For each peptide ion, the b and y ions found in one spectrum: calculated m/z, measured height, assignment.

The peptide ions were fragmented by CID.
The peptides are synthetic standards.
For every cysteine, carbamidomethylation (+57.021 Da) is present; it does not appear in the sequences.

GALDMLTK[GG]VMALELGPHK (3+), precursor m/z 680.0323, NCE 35
[219.627, 20] "y4^2"
[242.150, 40] "b3"
[276.169, 30] "y5^2"
[284.172, 50] "y2"
[340.690, 70] "y6^2"
[357.177, 80] "b4"
[381.224, 120] "y3"
[397.232, 90] "y7^2"
[432.751, 60] "y8^2"
[438.246, 210] "y4"
[472.747, 70] "b8^2"
[488.217, 160] "b5"
[498.271, 120] "y9^2"
[522.281, 60] "b9^2"
[547.805, 190] "y10^2"
[551.330, 320] "y5"
[587.802, 240] "b10^2"
[601.301, 220] "b6"
[623.320, 430] "b11^2"
[668.874, 240] "y11^2"
[702.349, 90] "b7"
[719.398, 340] "y12^2"
[744.383, 100] "b13^2"
[775.940, 220] "y13^2"
[793.457, 220] "y7"
[800.925, 100] "b14^2"
[829.436, 230] "b15^2"
[841.460, 500] "y14^2"
[864.494, 210] "y8"
[877.963, 150] "b16^2"
[898.974, 999] "y15^2"
[944.487, 60] "b8"
[946.492, 260] "b17^2"
[955.516, 370] "y16^2"
[995.534, 70] "y9"
[1043.555, 70] "b9"
[1094.603, 40] "y10"
[1174.596, 20] "b10"
[1245.633, 40] "b11"
[1358.717, 20] "b12"

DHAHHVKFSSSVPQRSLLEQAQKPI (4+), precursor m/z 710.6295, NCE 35
[229.155, 200] "y2"
[253.093, 82] "b2"
[278.676, 12] "y5^2"
[324.130, 47] "b3"
[324.831, 12] "b8^3"
[349.162, 24] "b6^2"
[357.250, 47] "y3"
[413.209, 94] "b7^2"
[444.886, 24] "b12^3"
[461.189, 47] "b4"
[477.237, 59] "b13^3"
[485.308, 24] "y4"
[486.744, 59] "b8^2"
[503.291, 35] "y13^3"
[520.311, 12] "y9^2"
[530.260, 71] "b9^2"
[536.314, 12] "y14^3"
[556.345, 71] "y5"
[563.827, 35] "y10^2"
[565.325, 35] "y15^3"
[571.957, 47] "b15^3"
[573.776, 59] "b10^2"
[594.335, 12] "y16^3"
[598.248, 118] "b5"
[600.968, 47] "b16^3"
[617.292, 82] "b11^2"
[623.346, 47] "y17^3"
[638.662, 118] "b17^3"
[641.878, 47] "y11^2"
[666.826, 552] "b12^2"
[672.369, 999] "y18^3"
[676.357, 106] "b18^3"
[684.404, 118] "y6"
[697.316, 235] "b6"
[715.352, 24] "b13^2"
[719.371, 71] "b19^3"
[748.090, 82] "y20^3"
[754.433, 905] "y13^2"
[762.058, 235] "b20^3"
[779.381, 118] "b14^2"
[785.737, 317] "b21^3"
[793.776, 118] "y21^3"
[803.967, 47] "y14^2"
[813.446, 35] "y7"
[825.411, 71] "b7"
[828.423, 306] "b22^3"
[839.463, 235] "y22^3"
[847.483, 176] "y15^2"
[857.432, 24] "b15^2"
[863.142, 588] "y23^3"
[871.121, 118] "b23^3"
[890.999, 212] "y16^2"
[903.472, 24] "b24^3"
[908.828, 12] "y24^3"
[926.531, 47] "y8"
[934.515, 282] "y17^2"
[957.490, 94] "b17^2"
[1008.050, 435] "y18^2"
[1014.032, 141] "b18^2"
[1072.097, 82] "y19^2"
[1078.553, 129] "b19^2"
[1121.631, 24] "y20^2"
[1126.647, 12] "y10"
[1142.583, 82] "b20^2"
[1178.101, 153] "b21^2"
[1190.161, 12] "y21^2"
[1233.576, 71] "b11"
[1242.130, 247] "b22^2"
[1332.644, 35] "b12"

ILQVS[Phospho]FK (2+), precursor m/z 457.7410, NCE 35
[147.113, 30] "y1"
[227.175, 999] "b2"
[294.181, 100] "y2"
[344.657, 200] "y5^2"
[355.234, 549] "b3"
[401.199, 90] "y6^2"
[560.248, 559] "y4"
[688.307, 969] "y5"
[768.369, 40] "b6"
[801.391, 230] "y6"

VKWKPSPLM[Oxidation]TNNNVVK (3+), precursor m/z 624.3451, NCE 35
[228.171, 40] "b2"
[246.181, 10] "y2"
[414.250, 40] "b3"
[459.293, 30] "y4"
[468.787, 40] "b8^2"
[524.776, 30] "y9^2"
[542.345, 80] "b4"
[573.336, 110] "y5"
[592.828, 140] "b10^2"
[616.819, 20] "y11^2"
[639.398, 20] "b5"
[649.850, 10] "b11^2"
[665.345, 120] "y12^2"
[687.378, 40] "y6"
[706.871, 10] "b12^2"
[726.430, 20] "b6"
[729.393, 100] "y13^2"
[763.893, 30] "b13^2"
[788.426, 110] "y7"
[813.427, 180] "b14^2"
[822.432, 999] "y14^2"
[862.961, 80] "b15^2"
[886.480, 30] "y15^2"
[935.461, 50] "y8"
[936.567, 40] "b8"
[1329.683, 40] "y12"

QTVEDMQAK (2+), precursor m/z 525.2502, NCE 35
[218.150, 182] "y2"
[329.182, 91] "b3"
[346.208, 272] "y3"
[410.697, 272] "y7^2"
[477.249, 454] "y4"
[592.276, 999] "y5"
[721.319, 818] "y6"
[820.387, 272] "y7"

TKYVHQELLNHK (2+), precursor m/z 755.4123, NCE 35
[230.150, 79] "b2"
[284.172, 79] "y2"
[393.213, 174] "b3"
[398.215, 174] "y3"
[492.282, 317] "b4"
[509.775, 143] "y8^2"
[511.299, 159] "y4"
[559.309, 16] "y9^2"
[613.830, 32] "b10^2"
[624.383, 254] "y5"
[629.341, 428] "b5"
[640.841, 999] "y10^2"
[682.359, 904] "b11^2"
[704.888, 95] "y11^2"
[881.484, 285] "y7"
[886.442, 285] "b7"
[999.526, 159] "b8"
[1018.543, 761] "y8"
[1112.610, 412] "b9"
[1117.611, 507] "y9"
[1226.653, 491] "b10"
[1280.675, 317] "y10"
[1363.712, 127] "b11"

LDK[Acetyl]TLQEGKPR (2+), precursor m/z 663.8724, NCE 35
[229.118, 10] "b2"
[272.172, 350] "y2"
[371.211, 20] "b6^2"
[399.224, 170] "b3"
[400.267, 80] "y3"
[414.240, 10] "y7^2"
[457.288, 300] "y4"
[464.243, 30] "b8^2"
[464.764, 20] "y8^2"
[500.271, 90] "b4"
[549.817, 999] "y9^2"
[576.817, 20] "b10^2"
[586.331, 280] "y5"
[607.330, 270] "y10^2"
[613.356, 80] "b5"
[714.389, 340] "y6"
[741.414, 60] "b6"
[827.473, 340] "y7"
[870.457, 100] "b7"
[927.478, 30] "b8"
[928.521, 400] "y8"
[1055.573, 100] "b9"
[1098.627, 30] "y9"
[1152.626, 30] "b10"

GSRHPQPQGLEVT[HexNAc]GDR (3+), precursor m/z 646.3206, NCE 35
[301.162, 40] "b3"
[332.170, 260] "b6^2"
[347.167, 20] "y3"
[380.696, 20] "b7^2"
[438.221, 250] "b4"
[444.725, 180] "b8^2"
[473.236, 80] "b9^2"
[496.748, 10] "y7^2"
[525.259, 20] "y8^2"
[529.778, 200] "b10^2"
[535.274, 20] "b5"
[589.288, 40] "y9^2"
[594.299, 130] "b11^2"
[637.815, 999] "y10^2"
[663.332, 679] "b6"
[750.363, 380] "y5"
[760.385, 20] "b7"
[795.897, 20] "b13^2"
[818.900, 30] "y13^2"
[824.408, 20] "b14^2"
[879.405, 90] "y6"
[881.921, 120] "b15^2"
[888.443, 10] "b8"
[896.950, 10] "y14^2"
[940.466, 10] "y15^2"
[992.490, 20] "y7"
[1049.511, 100] "y8"
[1058.549, 10] "b10"
[1274.622, 110] "y10"

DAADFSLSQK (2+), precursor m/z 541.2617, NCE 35
[187.071, 380] "b2"
[258.108, 340] "b3"
[275.171, 60] "y2"
[355.198, 60] "y6^2"
[362.203, 589] "y3"
[373.135, 390] "b4"
[412.711, 40] "y7^2"
[448.230, 410] "y8^2"
[475.287, 220] "y4"
[483.748, 50] "y9^2"
[520.204, 420] "b5"
[562.320, 669] "y5"
[607.236, 130] "b6"
[709.388, 789] "y6"
[720.320, 310] "b7"
[807.352, 100] "b8"
[824.415, 999] "y7"
[895.452, 949] "y8"
[935.411, 90] "b9"

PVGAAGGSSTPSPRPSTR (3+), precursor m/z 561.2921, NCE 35
[197.128, 30] "b2"
[254.150, 30] "b3"
[325.187, 40] "b4"
[396.224, 40] "b5"
[449.249, 20] "y8^2"
[453.246, 20] "b6"
[460.251, 10] "y4"
[499.773, 10] "y9^2"
[543.289, 70] "y10^2"
[586.805, 20] "y11^2"
[615.315, 60] "y12^2"
[616.353, 30] "y5"
[643.826, 200] "y13^2"
[679.345, 190] "y14^2"
[714.863, 60] "y15^2"
[743.374, 999] "y16^2"
[792.908, 90] "y17^2"

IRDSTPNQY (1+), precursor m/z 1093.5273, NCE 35
[310.140, 30] "y2"
[385.219, 454] "b3"
[424.183, 61] "y3"
[472.251, 212] "b4"
[521.235, 999] "y4"
[573.299, 272] "b5"
[622.283, 121] "y5"
[784.395, 575] "b7"
[912.453, 818] "b8"
[980.443, 61] "y8"

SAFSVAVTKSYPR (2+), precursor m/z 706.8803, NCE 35
[272.172, 90] "y2"
[306.145, 40] "b3"
[376.208, 30] "y6^2"
[393.177, 80] "b4"
[425.743, 20] "y7^2"
[435.235, 170] "y3"
[446.250, 40] "b9^2"
[461.261, 70] "y8^2"
[489.766, 10] "b10^2"
[492.245, 40] "b5"
[510.795, 40] "y9^2"
[522.267, 500] "y4"
[554.311, 190] "y10^2"
[563.282, 80] "b6"
[627.846, 440] "y11^2"
[650.362, 250] "y5"
[662.351, 80] "b7"
[663.364, 80] "y12^2"
[751.410, 649] "y6"
[763.398, 40] "b8"
[850.478, 559] "y7"
[891.493, 30] "b9"
[921.515, 999] "y8"
[978.525, 110] "b10"
[1020.584, 170] "y9"
[1107.616, 150] "y10"
[1141.589, 40] "b11"
[1238.642, 20] "b12"
[1254.684, 20] "y11"

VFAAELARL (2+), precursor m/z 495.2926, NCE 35
[247.144, 310] "b2"
[288.203, 140] "y2"
[318.181, 160] "b3"
[359.240, 200] "y3"
[372.224, 40] "y7^2"
[389.218, 120] "b4"
[429.745, 999] "b8^2"
[445.758, 90] "y8^2"
[472.324, 400] "y4"
[518.261, 90] "b5"
[601.367, 330] "y5"
[631.345, 130] "b6"
[672.404, 290] "y6"
[702.382, 120] "b7"
[743.441, 959] "y7"
[858.483, 130] "b8"
[890.509, 50] "y8"